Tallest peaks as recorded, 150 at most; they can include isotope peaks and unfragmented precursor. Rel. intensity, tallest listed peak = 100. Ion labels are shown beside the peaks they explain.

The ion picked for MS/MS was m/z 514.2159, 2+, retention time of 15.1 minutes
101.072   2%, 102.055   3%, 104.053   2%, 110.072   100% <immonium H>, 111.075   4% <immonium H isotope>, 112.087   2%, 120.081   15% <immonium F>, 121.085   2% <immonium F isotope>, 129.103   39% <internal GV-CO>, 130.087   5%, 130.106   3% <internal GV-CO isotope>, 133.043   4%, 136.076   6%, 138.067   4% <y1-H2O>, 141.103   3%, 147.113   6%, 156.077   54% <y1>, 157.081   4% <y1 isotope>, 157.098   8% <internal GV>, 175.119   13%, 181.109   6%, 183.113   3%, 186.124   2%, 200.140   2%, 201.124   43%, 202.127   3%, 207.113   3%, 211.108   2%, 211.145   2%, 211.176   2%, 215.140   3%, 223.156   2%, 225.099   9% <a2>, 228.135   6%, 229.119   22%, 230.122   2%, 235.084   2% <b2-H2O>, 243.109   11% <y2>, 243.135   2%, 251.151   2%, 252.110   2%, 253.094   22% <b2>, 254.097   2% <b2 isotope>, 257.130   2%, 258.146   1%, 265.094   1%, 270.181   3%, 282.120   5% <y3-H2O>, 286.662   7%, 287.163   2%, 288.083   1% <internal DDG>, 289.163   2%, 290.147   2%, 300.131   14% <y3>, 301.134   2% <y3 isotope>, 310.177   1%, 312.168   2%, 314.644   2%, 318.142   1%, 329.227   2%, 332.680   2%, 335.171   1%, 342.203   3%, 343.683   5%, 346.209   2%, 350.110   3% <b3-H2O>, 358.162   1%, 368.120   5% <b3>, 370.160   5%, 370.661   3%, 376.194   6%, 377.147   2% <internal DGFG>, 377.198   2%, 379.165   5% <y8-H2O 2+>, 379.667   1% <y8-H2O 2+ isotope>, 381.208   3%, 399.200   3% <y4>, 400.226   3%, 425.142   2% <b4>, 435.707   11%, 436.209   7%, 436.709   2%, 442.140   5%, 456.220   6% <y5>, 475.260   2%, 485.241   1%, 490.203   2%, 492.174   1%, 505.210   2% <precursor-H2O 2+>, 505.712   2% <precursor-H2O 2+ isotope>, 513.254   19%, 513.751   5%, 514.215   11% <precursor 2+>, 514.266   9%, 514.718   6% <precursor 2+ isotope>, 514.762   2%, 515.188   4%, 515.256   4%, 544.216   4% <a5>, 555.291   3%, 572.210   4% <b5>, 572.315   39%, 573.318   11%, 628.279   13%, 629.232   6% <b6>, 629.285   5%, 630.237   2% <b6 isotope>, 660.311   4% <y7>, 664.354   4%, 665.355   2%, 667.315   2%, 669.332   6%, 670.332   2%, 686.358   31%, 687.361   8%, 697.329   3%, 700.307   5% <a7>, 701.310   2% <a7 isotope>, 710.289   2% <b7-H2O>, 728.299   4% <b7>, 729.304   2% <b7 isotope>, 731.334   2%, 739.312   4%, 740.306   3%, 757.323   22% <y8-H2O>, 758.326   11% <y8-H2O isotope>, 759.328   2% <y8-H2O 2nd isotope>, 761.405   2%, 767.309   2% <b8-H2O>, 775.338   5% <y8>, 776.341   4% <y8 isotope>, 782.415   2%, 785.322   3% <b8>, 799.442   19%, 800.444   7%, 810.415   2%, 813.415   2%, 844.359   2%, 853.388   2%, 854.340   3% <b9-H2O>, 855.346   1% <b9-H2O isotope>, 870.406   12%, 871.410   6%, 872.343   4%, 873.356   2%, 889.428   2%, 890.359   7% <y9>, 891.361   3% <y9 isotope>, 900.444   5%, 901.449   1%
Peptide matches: {"HDDGFGVGSH": "high"}
PTMs: none
Molecular formula: C43H58N14O16
Precursor mass error: +1.7 ppm
Intensity explained: 47%
Cleavages seen: 9 of 9
Specificity: one end was not made by the enzyme

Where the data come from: The sample was obtained from Actinia fragacea. Conditions of this sample: extract: SDT buffer protein extract, trypsin digest. Proteins were subjected to digestion with trypsin. Fragmentation was carried out by HCD, with Q Exactive HF as the instrument.